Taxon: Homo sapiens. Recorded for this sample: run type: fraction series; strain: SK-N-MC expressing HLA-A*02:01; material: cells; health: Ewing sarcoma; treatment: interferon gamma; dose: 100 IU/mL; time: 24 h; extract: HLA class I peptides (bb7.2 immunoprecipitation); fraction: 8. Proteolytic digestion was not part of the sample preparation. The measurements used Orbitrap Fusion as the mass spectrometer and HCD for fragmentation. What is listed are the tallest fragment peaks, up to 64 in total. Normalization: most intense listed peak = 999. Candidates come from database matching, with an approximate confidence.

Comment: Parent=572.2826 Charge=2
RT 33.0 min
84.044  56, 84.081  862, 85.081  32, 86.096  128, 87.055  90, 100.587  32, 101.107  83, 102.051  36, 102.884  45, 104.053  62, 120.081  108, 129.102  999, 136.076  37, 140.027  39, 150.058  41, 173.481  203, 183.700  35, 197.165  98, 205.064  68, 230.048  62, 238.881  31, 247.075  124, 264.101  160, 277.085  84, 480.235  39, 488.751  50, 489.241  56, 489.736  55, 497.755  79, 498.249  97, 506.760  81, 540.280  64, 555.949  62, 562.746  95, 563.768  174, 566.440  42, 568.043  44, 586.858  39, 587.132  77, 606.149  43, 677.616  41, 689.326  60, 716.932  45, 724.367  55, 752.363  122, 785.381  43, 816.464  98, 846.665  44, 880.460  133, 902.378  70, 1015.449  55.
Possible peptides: {"KIM(ox)ESFKNM": "99%"}
Formula: C49H82N12O15S2 | Intensity explained: 50% | Backbone bonds with an ion: 5 of 8 | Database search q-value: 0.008 | Stretches of unproven order: M3-F6
Fragment matches: 84.044 [immonium E-H2O], 84.081 [immonium K-NH3], 86.096 [immonium L/I], 87.055 [immonium N], 101.107 [a1], 104.053 [immonium M], 120.081 [immonium F], 150.058 [y1], 247.075 [y2-NH3], 264.101 [y2], 488.751 [b8-H2O²⁺], 489.241 [b8-NH3²⁺], 497.755 [b8²⁺], 540.280 [precursor-CH4SO²⁺], 563.768 [precursor-NH3²⁺], 724.367 [a6], 752.363 [b6], 816.464 [b7-CH4SO], 880.460 [b7], 902.378 [y7], 1015.449 [y8]